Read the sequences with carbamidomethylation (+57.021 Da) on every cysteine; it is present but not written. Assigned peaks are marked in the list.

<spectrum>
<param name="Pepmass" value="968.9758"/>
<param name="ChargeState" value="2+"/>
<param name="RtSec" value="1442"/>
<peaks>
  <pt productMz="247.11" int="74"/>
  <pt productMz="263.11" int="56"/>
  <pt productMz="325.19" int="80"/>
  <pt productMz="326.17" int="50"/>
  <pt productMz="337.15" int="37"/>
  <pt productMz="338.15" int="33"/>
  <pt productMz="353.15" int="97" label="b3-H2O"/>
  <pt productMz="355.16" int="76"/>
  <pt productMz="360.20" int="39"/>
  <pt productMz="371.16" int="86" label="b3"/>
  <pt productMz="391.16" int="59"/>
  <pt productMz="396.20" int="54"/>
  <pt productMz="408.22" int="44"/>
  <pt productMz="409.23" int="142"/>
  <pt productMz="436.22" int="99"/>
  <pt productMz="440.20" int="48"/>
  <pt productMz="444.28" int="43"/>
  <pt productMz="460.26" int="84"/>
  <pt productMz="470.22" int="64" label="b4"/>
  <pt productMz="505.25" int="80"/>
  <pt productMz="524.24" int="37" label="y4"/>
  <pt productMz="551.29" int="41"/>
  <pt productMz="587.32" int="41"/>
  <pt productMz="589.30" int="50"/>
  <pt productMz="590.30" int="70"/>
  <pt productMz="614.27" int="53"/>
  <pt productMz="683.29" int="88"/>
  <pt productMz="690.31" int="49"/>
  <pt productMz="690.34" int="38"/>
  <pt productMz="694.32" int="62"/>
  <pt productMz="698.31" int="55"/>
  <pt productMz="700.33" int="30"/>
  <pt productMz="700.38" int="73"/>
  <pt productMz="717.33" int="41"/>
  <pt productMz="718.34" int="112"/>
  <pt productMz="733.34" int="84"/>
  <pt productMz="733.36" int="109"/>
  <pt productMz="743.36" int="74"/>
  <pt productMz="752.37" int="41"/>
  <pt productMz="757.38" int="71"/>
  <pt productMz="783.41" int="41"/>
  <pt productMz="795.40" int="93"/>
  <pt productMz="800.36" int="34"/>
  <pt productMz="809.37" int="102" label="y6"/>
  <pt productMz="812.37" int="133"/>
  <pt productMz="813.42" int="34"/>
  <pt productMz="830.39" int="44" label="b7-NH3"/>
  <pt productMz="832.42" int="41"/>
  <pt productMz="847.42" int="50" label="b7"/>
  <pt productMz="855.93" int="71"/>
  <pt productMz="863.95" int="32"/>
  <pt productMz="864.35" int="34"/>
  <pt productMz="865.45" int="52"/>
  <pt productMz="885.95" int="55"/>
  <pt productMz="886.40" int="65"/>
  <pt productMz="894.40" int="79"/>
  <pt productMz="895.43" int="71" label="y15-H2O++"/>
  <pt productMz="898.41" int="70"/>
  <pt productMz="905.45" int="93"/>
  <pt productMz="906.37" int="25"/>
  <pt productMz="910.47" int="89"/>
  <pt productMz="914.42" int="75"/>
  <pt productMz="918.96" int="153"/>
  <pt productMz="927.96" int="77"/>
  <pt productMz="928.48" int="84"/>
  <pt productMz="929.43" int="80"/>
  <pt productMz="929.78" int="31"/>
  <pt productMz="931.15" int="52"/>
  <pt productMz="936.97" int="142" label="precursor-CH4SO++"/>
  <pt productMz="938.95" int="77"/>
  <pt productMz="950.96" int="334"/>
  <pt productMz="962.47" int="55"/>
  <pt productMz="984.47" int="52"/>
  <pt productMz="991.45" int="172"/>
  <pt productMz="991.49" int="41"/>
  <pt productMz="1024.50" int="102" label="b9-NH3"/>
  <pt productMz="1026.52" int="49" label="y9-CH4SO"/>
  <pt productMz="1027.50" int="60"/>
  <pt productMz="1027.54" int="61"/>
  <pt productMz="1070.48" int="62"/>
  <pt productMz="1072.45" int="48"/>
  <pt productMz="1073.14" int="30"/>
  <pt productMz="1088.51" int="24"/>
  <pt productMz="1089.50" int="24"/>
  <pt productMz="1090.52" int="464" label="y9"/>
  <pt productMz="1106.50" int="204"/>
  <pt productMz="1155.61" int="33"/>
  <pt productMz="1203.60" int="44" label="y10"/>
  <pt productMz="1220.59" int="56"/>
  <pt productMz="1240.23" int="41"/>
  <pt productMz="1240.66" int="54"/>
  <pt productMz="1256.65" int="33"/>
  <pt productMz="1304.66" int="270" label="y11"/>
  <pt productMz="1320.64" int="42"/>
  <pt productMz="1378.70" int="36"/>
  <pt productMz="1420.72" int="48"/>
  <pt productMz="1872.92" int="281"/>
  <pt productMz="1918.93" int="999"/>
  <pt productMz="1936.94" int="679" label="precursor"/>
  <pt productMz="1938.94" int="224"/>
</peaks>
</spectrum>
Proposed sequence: EP[Oxidation]QVYTLPPSREEM[Oxidation]TK
Match probability: 15%
Competing matches: EPQVYTLPP[Oxidation]SREEM[Oxidation]TK [15%]
Localization is not certain.
Observed mass: 1935.937 Da

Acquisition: Protease: trypsin. Spectra from Q Exactive.